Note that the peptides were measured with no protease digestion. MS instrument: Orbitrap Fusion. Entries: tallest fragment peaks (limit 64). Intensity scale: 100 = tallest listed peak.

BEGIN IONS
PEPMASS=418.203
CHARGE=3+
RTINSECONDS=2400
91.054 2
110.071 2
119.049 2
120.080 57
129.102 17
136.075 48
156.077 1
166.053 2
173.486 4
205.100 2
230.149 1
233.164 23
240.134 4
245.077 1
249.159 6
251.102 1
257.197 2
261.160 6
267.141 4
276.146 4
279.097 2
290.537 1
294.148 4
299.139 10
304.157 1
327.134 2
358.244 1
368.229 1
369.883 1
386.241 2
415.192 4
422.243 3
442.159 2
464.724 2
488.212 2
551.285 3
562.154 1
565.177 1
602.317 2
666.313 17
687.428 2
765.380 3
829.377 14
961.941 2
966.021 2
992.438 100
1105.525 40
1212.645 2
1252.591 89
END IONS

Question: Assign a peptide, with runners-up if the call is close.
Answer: FLYYDEKKM(+15.99)
Assignment confidence: 0.99

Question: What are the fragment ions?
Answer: 120.080 Imm-F, 136.075 Imm-Y, 166.053 y(1), 230.149 y(2)-CH4SO, 233.164 a(2), 245.077 int DE, 251.102 int YD-CO, 257.197 int KK, 261.160 b(2), 267.141 y(4)-H2O++, 276.146 y(4)++, 279.097 int YD, 294.148 y(2), 299.139 int YY-CO, 327.134 int YY, 358.244 y(3)-CH4SO, 368.229 int EKK-H2O, 386.241 int EKK, 415.192 y(6)++, 422.243 y(3), 442.159 int YYD, 488.212 y(7)-NH3++, 551.285 y(4), 602.317 y(5)-CH4SO, 666.313 y(5), 765.380 y(6)-CH4SO, 829.377 y(6), 992.438 y(7), 1105.525 y(8), 1252.591 prec

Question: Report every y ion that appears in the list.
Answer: y1, y2, y3, y4, y5, y6, y7 and y8.

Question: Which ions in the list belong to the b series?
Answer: b2.